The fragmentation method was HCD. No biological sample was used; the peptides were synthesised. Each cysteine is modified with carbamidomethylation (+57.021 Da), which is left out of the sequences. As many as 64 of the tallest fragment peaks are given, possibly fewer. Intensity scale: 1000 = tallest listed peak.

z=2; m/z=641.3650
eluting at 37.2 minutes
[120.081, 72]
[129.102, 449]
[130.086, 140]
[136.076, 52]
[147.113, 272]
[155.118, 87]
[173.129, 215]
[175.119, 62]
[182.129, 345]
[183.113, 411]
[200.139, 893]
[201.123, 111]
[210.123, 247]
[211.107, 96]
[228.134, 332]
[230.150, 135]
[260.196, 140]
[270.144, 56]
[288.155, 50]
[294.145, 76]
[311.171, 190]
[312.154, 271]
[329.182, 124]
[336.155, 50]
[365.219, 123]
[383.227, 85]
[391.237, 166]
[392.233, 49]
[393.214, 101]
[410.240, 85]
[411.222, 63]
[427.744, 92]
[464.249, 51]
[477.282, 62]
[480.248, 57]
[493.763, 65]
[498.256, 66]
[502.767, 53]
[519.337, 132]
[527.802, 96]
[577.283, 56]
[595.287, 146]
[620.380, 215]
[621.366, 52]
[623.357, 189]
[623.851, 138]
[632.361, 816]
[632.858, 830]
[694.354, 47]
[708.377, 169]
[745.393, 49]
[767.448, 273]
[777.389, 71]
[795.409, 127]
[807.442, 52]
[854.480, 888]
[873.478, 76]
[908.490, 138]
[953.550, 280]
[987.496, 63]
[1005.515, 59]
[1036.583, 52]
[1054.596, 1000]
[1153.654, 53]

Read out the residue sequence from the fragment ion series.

Neutral mass 1280.715 Da (precursor m/z 641.3650, 2+).

y ladder from the C-terminus, baseline water + proton = 19.018:
y1 147.113: +128.095 = K
y2 260.196: +113.083 = L/I
y3 391.237: +131.041 = M
y4 519.337: +128.100 = K
y5 620.380: +101.043 = T
y6 767.448: +147.068 = F
y7 854.480: +87.032 = S
y8 953.550: +99.070 = V
y9 1054.596: +101.046 = T
y10 1153.654: +99.058 = V
Subtracting the last y ion from MH+: 128.07 = Q

b series | from N-terminus | start H+ (1.007):
b2 228.134: +227.127 = a mass that would fit A + R, or L/I + N, or Q + V
b3 329.182: +101.048 = T

The assignment is QVTVSFTKMLK, and calculation gives its mass as 1280.716 Da. Telling L from I takes more than these masses.

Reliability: high, 99%
Peaks accounted for: Imm-F 120.081, y1-H2O 129.102, y1-NH3 130.086, y1 147.113, int VT-CO 173.129, int VT-H2O 183.113, a2 200.139, int VT 201.123, b2-H2O 210.123, b2-NH3 211.107, b2 228.134, int TK 230.150, y2 260.196, int TVS-H2O 270.144, int TVS 288.155, b3-H2O 311.171, b3-NH3 312.154, b3 329.182, int SFT 336.155, y3 391.237, b4-H2O 410.240, b4-NH3 411.222, y7^2 427.744, int SFTK 464.249, y8^2 477.282, b5-NH3 498.256, b9-H2O^2 502.767, y4 519.337, y9^2 527.802, y5 620.380, precursor-H2O^2 632.361, precursor-NH3^2 632.858, b7-H2O 745.393, y6 767.448, y7 854.480, b8-H2O 873.478, y8 953.550, b9-NH3 1005.515, y9-H2O 1036.583, y9 1054.596, y10 1153.654